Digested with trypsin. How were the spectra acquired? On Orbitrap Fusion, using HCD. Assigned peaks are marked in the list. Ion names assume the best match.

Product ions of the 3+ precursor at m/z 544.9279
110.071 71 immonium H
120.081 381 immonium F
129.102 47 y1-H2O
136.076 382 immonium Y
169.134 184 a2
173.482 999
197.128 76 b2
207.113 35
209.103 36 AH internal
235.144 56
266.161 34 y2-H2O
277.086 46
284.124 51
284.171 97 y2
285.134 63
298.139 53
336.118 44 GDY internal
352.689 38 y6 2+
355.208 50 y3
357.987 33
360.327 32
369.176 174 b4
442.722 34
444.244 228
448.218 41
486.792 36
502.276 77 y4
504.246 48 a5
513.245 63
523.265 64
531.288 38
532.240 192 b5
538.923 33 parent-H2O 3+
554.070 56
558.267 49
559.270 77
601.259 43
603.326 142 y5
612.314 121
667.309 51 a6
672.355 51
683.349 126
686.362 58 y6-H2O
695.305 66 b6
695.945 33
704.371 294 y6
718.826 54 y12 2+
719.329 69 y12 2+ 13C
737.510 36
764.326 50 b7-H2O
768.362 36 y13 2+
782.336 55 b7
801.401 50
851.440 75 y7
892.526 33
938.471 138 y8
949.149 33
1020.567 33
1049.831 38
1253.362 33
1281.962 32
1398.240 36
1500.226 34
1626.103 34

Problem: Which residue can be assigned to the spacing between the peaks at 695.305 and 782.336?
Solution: The separation is 87.031, consistent with serine (S) at residue mass 87.032.

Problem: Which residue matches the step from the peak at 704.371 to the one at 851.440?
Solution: The two peaks differ by 147.069; this matches phenylalanine (F), residue mass 147.068.

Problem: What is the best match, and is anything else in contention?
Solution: PVGDYYSFTTFAHK, 0.99

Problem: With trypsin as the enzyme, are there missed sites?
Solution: None present.

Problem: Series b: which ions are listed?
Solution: b2, b4, b5, b6 and b7.

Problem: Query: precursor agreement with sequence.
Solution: m/z (calc) = 544.9279; error = -0.1 ppm.

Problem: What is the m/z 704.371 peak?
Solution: At m/z 704.371 the ion is y6, which denotes the last 6 residues (TTFAHK), charge 1+.